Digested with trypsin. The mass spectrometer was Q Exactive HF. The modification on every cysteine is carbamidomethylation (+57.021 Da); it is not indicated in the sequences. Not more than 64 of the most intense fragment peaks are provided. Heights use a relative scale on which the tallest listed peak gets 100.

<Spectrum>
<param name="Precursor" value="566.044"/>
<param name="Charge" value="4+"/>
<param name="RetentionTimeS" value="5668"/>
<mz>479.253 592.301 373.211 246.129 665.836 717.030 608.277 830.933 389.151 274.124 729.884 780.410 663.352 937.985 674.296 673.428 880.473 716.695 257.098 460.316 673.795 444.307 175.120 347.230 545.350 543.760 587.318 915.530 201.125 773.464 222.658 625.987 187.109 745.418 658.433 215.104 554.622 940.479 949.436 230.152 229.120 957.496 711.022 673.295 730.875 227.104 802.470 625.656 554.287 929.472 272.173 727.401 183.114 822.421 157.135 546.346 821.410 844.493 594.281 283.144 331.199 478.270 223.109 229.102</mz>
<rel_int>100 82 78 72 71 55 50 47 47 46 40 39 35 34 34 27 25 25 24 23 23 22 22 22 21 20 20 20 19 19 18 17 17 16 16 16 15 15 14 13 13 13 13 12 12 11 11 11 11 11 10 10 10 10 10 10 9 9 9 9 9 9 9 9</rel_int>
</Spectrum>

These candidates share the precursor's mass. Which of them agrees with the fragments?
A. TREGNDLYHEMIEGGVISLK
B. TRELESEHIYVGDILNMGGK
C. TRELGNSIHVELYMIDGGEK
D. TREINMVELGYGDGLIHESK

It is A, TREGNDLYHEMIEGGVISLK.

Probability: 90%
Fragment assignments:
* 347.23 = y3
* 460.32 = y4
* 543.76 = b9^2
* 608.28 = b10^2
* 625.66 = y17^3
* 625.99 = y17^3 13C
* 673.30 = b6
* 673.43 = y7
* 673.80 = b11^2
* 674.30 = b11^2 13C
* 729.88 = y13-17^2
* 802.47 = y8
* 929.47 = y17-17^2
* 937.99 = y17^2
* 949.44 = b8